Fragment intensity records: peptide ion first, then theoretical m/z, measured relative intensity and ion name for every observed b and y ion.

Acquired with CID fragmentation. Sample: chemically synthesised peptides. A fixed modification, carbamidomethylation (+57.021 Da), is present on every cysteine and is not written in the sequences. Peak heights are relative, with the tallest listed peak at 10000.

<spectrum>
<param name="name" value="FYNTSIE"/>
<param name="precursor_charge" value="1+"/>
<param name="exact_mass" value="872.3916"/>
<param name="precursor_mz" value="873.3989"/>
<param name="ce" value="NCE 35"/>
<x>726.33 613.26 563.27 526.23 449.22 425.18 311.14</x>
<RelativeIntensity>10000 5864 1724 2413 1379 1379 345</RelativeIntensity>
<annotation>"y6" "b5" "y5" "b4" "y4" "b3" "b2"</annotation>
</spectrum>

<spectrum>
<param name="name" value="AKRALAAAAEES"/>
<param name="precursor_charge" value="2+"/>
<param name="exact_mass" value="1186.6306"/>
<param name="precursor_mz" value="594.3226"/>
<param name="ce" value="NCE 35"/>
<x>988.51 953.55 824.51 753.47 682.44 648.28 611.40 577.25 558.80 541.80 540.36 506.21 494.76 477.28 435.17 427.28 412.76 377.24 364.14 356.24 341.72 235.09 200.14</x>
<RelativeIntensity>300 1100 1100 900 900 200 700 5098 1400 10000 200 700 200 2300 300 200 700 300 300 200 200 200 200</RelativeIntensity>
<annotation>"y10" "b10" "b9" "b8" "b7" "y7" "b6" "y6" "y11²⁺" "b11²⁺" "b5" "y5" "y10²⁺" "b10²⁺" "y4" "b4" "b9²⁺" "b8²⁺" "y3" "b3" "b7²⁺" "y2" "b2"</annotation>
</spectrum>

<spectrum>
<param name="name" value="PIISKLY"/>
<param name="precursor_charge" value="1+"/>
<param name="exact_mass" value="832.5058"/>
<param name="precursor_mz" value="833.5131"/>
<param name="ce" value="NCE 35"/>
<x>652.44 623.38 539.36 510.29 423.26 411.26 324.23</x>
<RelativeIntensity>10000 300 4900 600 400 600 500</RelativeIntensity>
<annotation>"b6" "y5" "b5" "y4" "y3" "b4" "b3"</annotation>
</spectrum>

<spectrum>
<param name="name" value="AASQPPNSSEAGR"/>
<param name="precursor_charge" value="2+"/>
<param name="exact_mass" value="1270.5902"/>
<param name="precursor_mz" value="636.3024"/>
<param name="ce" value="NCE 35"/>
<x>914.43 817.38 606.28 565.27 521.75 519.25 457.72 455.22 432.22 409.19 358.17 303.18 230.11</x>
<RelativeIntensity>10000 600 200 1100 400 200 4800 200 100 100 1100 200 200</RelativeIntensity>
<annotation>"y9" "y8" "y6" "y11²⁺" "y10²⁺" "y5" "y9²⁺" "b5" "y4" "y8²⁺" "b4" "y3" "b3"</annotation>
</spectrum>